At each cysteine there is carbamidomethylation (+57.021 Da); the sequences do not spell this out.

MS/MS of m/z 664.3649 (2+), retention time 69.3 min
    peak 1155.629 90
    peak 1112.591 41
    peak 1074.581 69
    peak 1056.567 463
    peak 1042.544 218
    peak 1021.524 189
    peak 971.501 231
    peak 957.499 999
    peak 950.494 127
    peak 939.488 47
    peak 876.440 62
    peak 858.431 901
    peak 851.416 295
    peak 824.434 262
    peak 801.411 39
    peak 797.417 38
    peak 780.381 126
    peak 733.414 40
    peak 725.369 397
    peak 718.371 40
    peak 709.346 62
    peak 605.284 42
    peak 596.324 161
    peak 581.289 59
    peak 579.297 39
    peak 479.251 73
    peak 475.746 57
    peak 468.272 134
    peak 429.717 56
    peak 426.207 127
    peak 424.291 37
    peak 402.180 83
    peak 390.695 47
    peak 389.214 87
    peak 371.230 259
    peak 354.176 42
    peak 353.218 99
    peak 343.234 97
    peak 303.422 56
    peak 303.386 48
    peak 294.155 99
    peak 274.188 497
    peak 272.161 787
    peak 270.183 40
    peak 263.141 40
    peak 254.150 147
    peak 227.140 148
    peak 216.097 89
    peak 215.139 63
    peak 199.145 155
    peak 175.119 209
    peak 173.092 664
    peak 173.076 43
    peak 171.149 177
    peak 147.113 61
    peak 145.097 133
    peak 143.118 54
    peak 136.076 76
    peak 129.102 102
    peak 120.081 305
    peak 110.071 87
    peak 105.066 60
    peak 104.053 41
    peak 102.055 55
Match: TAVVVGT[-18.0106]ITDDVR - 90%
Modifications: dehydration on T7 | Precursor error: +0.7 ppm | Bond coverage: 10 of 12 | Protein match: Large ribosomal subunit protein eL18 (RPL18, Q07020) | Protein positions: 79-91 | Organism: Homo sapiens | Order taken from the database: T1-A2, T9-D10
Fragment ions:
a2	145.097
int(VV-CO)	171.149
b2	173.092
y1	175.119
int(VV)	199.145
int(IT)	215.139
b3-H2O	254.150
int(AVV)	270.183
b3	272.161
y2	274.188
a4	343.234
b4-H2O	353.218
b4	371.230
y3	389.214
y8^2	429.717
y9^2	479.251
y5	605.284
y6	718.371
y7	801.411
y8	858.431
y9-H2O	939.488
y9	957.499
y10	1056.567
y11	1155.629

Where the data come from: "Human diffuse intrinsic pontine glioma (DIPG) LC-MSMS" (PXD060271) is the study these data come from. Sample species: Homo sapiens. enzyme=trypsin. Fragmentation by HCD; spectra measured on Q Exactive HF.